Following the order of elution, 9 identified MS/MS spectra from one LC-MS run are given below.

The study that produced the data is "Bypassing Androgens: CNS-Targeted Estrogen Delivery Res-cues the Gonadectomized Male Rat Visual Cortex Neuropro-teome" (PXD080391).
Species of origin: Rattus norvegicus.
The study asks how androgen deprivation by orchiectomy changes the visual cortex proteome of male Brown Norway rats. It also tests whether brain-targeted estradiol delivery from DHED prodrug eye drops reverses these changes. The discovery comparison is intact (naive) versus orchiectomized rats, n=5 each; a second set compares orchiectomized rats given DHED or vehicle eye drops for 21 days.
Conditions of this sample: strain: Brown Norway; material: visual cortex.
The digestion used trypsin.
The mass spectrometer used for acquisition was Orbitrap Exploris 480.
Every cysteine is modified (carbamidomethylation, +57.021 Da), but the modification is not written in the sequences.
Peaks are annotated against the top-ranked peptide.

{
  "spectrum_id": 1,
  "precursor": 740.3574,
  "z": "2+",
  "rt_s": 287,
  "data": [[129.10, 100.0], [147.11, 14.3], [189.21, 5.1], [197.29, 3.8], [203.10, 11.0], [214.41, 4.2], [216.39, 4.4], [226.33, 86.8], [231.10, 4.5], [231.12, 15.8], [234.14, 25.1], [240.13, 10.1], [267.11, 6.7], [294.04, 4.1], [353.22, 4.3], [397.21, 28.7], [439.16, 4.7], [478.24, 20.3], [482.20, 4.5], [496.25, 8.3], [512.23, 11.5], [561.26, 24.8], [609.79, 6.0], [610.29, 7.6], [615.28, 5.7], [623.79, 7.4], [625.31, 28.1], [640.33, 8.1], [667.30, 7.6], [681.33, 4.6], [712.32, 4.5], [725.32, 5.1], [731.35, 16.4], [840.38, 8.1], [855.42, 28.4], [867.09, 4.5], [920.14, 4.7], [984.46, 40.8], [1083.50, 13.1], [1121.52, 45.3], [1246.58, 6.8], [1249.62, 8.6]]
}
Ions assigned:
147.11: y1
234.14: y2
397.21: y3
512.23: y4
640.33: y5
855.42: y7
984.46: y8
1121.52: y9
561.26: y9++
1249.62: y10
625.31: y10++
231.10: b2
496.25: b4
712.32: b6
840.38: b7
1083.50: b9
1246.58: b10
623.79: b10++
667.30: b11++
129.10: y1-H2O
478.24: b4-H2O
615.28: b10-NH3++
203.10: a2
731.35: precursor-H2O++
267.11: internal-HE
482.20: internal-HESQ
Putative peptide: TEKHESQKDYSK
Confidence: 99%
Cleavages seen: 10 of 11; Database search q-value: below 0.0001

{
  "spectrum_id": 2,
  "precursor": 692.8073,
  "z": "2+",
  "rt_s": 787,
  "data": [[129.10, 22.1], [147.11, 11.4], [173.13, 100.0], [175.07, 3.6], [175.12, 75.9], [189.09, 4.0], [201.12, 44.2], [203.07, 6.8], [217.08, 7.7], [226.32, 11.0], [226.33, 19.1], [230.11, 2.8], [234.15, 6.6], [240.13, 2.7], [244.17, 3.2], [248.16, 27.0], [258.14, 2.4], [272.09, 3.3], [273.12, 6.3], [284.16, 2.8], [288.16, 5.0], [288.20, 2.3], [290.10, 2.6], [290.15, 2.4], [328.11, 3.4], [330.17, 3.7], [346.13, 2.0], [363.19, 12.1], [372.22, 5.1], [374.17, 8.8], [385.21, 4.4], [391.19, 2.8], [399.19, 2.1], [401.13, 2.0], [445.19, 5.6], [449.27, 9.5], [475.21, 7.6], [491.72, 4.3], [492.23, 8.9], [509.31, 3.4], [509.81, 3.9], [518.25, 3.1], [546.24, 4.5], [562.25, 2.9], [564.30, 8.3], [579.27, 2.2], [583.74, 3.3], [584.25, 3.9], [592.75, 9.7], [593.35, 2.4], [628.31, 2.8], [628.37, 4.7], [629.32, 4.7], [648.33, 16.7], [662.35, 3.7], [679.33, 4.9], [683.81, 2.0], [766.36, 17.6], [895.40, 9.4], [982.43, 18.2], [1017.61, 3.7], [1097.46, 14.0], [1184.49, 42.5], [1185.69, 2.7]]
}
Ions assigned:
147.11: y1
234.15: y2
449.27: y4
564.30: y5
679.33: y6
766.36: y7
895.40: y8
982.43: y9
491.72: y9++
1097.46: y10
1184.49: y11
592.75: y11++
201.12: b2
288.16: b3
129.10: y1-H2O
583.74: y11-H2O++
173.13: a2
683.81: precursor-H2O++
175.07: internal-SD-CO
189.09: internal-SE-CO
203.07: internal-SD
217.08: internal-SE
272.09: internal-SDS-H2O
290.10: internal-SDS
584.25: y11-H2O++ iso1
Putative peptide: SLSDSESDDSKSK
Confidence: 99%
Cleavages seen: 10 of 12; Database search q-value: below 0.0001

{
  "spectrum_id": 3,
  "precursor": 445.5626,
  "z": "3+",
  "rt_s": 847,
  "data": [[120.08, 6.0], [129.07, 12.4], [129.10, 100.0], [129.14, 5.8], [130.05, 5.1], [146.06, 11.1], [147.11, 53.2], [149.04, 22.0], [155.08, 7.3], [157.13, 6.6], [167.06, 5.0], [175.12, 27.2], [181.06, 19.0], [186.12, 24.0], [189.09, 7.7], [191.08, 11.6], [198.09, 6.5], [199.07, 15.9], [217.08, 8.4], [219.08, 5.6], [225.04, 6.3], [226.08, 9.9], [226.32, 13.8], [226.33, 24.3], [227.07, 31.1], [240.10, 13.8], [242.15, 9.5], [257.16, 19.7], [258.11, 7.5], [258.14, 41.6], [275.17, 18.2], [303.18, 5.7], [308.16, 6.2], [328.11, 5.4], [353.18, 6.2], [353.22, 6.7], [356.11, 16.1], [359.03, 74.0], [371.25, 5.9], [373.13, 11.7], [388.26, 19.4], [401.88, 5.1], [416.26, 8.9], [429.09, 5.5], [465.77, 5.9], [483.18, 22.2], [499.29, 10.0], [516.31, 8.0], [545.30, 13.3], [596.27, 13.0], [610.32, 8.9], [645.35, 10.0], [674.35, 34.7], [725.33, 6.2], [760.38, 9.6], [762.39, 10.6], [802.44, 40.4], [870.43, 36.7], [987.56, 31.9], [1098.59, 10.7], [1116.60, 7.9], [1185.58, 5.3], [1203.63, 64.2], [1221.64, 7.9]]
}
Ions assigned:
175.12: y1
303.18: y2
416.26: y3
545.30: y4
674.35: y5
802.44: y6
465.77: y7++
987.56: y8
1116.60: y9
1203.63: y10
401.88: y10+++
219.08: b2
1098.59: y9-H2O
191.08: a2
Putative peptide: MSEGKKEELQR
Confidence: 99%
Cleavages seen: 10 of 10; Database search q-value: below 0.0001
Probable second peptide in the scan: QDEQLQK (2+, m/z 444.72): y1 147.11, y2 275.17, b3 373.13, y3 388.26, y4 516.31, y5 645.35, y6 760.38

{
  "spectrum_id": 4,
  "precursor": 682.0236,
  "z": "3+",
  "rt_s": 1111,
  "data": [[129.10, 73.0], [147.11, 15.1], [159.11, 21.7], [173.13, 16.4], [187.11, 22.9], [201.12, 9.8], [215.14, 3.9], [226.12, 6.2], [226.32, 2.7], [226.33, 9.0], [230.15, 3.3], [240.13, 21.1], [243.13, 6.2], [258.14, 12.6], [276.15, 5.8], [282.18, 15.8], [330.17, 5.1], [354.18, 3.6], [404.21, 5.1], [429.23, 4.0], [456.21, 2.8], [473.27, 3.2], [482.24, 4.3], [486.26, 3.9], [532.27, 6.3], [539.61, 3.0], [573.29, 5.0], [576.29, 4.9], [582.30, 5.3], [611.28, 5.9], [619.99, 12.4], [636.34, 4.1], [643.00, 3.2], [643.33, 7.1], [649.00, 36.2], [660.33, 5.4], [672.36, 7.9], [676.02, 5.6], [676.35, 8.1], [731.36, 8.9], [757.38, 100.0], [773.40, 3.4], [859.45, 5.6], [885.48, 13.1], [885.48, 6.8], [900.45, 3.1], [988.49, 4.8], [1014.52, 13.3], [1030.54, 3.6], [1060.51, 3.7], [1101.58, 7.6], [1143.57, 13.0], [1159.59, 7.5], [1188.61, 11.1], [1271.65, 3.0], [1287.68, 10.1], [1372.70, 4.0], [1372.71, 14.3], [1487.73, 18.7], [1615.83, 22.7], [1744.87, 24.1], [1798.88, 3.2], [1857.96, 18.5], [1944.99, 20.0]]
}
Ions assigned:
147.11: y1
276.15: y2
404.21: y3
532.27: y4
660.33: y5
757.38: y6
885.48: y7
1014.52: y8
1143.57: y9
1271.65: y10
636.34: y10++
1372.71: y11
1487.73: y12
1615.83: y13
1744.87: y14
582.30: y14+++
1857.96: y15
619.99: y15+++
1944.99: y16
649.00: y16+++
187.11: b2
429.23: b4
672.36: b6
773.40: b7
1030.54: b9
1159.59: b10
1287.68: b11
129.10: y1-H2O
258.14: y2-H2O
282.18: b3-H2O
159.11: a2
676.02: precursor-H2O+++
676.35: precursor-NH3+++
173.13: internal-SL-CO
201.12: internal-SL
215.14: internal-LE-CO
226.12: internal-PQ
230.15: internal-TK
243.13: internal-LE
330.17: internal-SLE
354.18: internal-PQQ
473.27: internal-KDTK
482.24: internal-PQQQ
486.26: internal-LEKD
611.28: internal-PQQQE
Putative peptide: VSLEKDTKEEKPQQQEK
Confidence: 99%
Cleavages seen: 16 of 16; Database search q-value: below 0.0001

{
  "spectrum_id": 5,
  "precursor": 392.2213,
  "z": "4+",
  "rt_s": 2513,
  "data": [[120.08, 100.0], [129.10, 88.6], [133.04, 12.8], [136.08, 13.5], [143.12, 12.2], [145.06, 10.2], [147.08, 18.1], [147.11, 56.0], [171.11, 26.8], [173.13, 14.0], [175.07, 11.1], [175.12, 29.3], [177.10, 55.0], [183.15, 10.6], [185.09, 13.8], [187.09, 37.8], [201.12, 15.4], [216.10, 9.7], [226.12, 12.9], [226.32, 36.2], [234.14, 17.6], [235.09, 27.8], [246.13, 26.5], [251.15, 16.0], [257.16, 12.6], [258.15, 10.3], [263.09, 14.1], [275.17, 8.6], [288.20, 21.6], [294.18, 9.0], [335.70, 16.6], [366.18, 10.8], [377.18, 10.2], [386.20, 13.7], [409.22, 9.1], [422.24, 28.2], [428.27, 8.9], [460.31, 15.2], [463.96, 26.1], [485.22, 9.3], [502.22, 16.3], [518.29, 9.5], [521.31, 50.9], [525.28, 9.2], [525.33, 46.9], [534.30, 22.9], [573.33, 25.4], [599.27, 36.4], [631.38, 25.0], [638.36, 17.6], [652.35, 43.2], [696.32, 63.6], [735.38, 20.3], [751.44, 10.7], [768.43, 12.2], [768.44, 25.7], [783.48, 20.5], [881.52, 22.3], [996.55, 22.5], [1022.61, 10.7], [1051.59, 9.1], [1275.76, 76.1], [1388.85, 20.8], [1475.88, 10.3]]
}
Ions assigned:
147.11: y1
518.29: y4
631.38: y5
768.44: y6
881.52: y7
996.55: y8
534.30: y9++
171.11: b2
258.15: b3
386.20: b4
129.10: y1-H2O
143.12: a2
Putative peptide: LGSQLADLHLENKK
Confidence: 99%
Cleavages seen: 10 of 13; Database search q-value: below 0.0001
Probable second peptide in the scan: SSLPRPSSILPPRR (4+, m/z 391.48): b2 175.07, y1 175.12, y3 428.27, y4 525.33, b6 638.36, y9 1022.61, y11 1275.76, y12 1388.85, y13 1475.88

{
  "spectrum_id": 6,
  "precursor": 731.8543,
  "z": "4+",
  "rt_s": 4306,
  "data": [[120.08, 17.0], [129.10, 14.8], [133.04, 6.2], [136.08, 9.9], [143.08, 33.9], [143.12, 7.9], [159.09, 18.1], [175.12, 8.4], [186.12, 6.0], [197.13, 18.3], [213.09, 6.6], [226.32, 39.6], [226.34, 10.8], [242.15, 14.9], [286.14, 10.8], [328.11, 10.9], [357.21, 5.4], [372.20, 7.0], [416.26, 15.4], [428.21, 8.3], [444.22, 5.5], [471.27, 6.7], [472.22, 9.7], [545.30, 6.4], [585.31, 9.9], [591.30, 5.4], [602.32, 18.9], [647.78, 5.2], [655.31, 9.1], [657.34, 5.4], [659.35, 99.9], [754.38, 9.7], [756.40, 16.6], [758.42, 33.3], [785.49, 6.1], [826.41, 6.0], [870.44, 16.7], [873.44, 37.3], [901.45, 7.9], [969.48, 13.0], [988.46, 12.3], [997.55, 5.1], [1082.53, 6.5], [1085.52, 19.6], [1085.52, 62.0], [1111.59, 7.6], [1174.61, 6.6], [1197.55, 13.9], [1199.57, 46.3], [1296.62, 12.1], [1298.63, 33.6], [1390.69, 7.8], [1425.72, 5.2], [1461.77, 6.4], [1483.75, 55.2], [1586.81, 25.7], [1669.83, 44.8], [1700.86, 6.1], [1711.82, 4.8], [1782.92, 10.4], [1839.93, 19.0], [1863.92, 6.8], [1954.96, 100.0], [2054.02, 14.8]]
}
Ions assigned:
175.12: y1
1174.61: y9
1390.69: y11
1586.81: y13
1700.86: y14
1863.92: y15
1199.57: y19++
655.31: b6
754.38: b7
901.45: b8
997.55: y8-NH3
120.08: F immonium
133.04: C(cam) immonium
136.08: Y immonium
159.09: W immonium
Putative peptide: ARPSDQVFCYNPVTDCWSTVRPLR
Confidence: 90%
Cleavages seen: 10 of 23; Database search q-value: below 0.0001

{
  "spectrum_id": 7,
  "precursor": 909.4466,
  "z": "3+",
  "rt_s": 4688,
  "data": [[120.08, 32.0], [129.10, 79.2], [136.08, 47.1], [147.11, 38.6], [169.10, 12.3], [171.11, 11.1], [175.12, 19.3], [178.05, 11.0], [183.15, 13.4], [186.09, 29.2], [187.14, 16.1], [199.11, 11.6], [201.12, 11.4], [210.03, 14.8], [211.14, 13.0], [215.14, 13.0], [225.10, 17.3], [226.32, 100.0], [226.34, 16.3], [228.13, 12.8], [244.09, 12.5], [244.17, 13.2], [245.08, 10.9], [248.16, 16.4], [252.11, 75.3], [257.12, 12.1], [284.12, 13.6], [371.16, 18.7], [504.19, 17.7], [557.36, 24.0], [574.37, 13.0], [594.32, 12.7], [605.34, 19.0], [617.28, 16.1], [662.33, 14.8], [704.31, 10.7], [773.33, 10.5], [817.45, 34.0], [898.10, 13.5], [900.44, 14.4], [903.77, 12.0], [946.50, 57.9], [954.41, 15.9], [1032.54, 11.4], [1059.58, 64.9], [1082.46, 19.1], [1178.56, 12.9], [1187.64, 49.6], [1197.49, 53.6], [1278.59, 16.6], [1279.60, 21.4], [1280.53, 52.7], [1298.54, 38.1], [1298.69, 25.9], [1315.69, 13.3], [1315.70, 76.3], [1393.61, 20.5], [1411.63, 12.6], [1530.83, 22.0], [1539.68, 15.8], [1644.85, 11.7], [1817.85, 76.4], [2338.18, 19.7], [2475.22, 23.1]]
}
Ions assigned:
147.11: y1
248.16: y2
574.37: y5
817.45: y7
946.50: y8
1059.58: y9
1187.64: y10
594.32: y10++
1315.70: y11
1644.85: y14
2338.18: y20
2475.22: y21
252.11: b2
504.19: b4
617.28: b5
704.31: b6
954.41: b8
1082.46: b9
1197.49: b10
1298.54: b11
1411.63: b12
1539.68: b13
129.10: y1-H2O
371.16: b3-H2O
773.33: b7-H2O
1280.53: b11-H2O
1393.61: b12-H2O
903.77: precursor-NH3+++
187.14: internal-TI-CO
201.12: internal-LS
215.14: internal-TI
244.09: internal-QD
257.12: internal-QQ
136.08: Y immonium
Putative peptide: HNHDLSSYQDTIQQLENELRGTK
Confidence: 99%
Cleavages seen: 17 of 22; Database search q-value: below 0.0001

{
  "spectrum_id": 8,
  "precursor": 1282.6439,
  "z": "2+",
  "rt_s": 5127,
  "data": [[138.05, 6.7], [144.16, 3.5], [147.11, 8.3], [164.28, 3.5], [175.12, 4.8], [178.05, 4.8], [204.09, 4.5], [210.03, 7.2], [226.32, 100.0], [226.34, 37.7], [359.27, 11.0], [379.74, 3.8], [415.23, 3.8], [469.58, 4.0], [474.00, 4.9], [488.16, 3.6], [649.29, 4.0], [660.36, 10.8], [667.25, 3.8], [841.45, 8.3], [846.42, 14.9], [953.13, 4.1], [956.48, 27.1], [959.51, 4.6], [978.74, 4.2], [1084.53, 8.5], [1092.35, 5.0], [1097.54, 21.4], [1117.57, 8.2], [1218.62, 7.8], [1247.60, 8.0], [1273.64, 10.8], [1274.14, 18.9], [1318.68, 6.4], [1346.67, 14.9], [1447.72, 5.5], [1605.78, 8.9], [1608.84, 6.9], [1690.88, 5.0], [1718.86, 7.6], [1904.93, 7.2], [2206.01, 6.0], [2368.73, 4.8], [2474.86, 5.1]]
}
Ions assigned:
147.11: y1
359.27: y3
660.36: y6
846.42: y8
959.51: y9
1117.57: y11
1218.62: y12
1608.84: y15
841.45: b8
956.48: b9
1084.53: b10
1247.60: b11
1346.67: b12
1447.72: b13
1605.78: b15
1718.86: b16
1904.93: b18
2206.01: b21
1318.68: a12
1690.88: a16
1273.64: precursor-H2O++
1274.14: precursor-NH3++
Putative peptide: RAEVSNAIDQYVTGTIGEGEDLVK
Confidence: 90%
Cleavages seen: 11 of 23; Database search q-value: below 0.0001

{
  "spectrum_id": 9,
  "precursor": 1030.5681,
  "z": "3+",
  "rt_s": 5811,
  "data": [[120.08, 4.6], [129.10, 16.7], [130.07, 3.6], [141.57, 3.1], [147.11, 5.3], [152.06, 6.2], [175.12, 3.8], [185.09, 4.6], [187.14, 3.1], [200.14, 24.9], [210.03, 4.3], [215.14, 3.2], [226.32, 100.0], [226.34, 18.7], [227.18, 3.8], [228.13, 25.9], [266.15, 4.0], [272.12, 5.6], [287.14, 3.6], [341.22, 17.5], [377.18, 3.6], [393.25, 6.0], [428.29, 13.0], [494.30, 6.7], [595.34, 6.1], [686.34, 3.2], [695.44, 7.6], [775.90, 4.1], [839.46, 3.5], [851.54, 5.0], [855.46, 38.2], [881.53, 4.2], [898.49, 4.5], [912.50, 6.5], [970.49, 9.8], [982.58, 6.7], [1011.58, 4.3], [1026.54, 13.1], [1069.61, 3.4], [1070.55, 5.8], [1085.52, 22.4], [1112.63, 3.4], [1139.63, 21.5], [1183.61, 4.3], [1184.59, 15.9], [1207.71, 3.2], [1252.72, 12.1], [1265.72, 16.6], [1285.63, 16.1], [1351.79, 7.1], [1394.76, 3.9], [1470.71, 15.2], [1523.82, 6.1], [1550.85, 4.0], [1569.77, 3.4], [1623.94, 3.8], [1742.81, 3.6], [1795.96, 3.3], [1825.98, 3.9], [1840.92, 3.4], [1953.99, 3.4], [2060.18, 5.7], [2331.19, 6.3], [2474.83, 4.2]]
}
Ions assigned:
147.11: y1
428.29: y4
695.44: y7
851.54: y9
982.58: y10
1265.72: y13
1394.76: y14
1550.85: y16
881.53: b8
129.10: y1-H2O
839.46: b16-H2O++
Putative peptide: MLKPLAQVVSWSQAGVEPSVMGVGPIPAIK
Confidence: 90%
Cleavages seen: 9 of 29; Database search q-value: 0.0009
Probable second peptide in the scan: NIILEEGKEILVGDVGQTVDDPYTTFVK (3+, m/z 1031.54): b2 228.13, b3 341.22, y3 393.25, y4 494.30, y5 595.34, y7 855.46, y8 970.49, b9 1026.54, y9 1085.52, b10 1139.63, b11 1252.72, y11 1285.63, b12 1351.79, y13 1470.71, b14 1523.82, y14 1569.77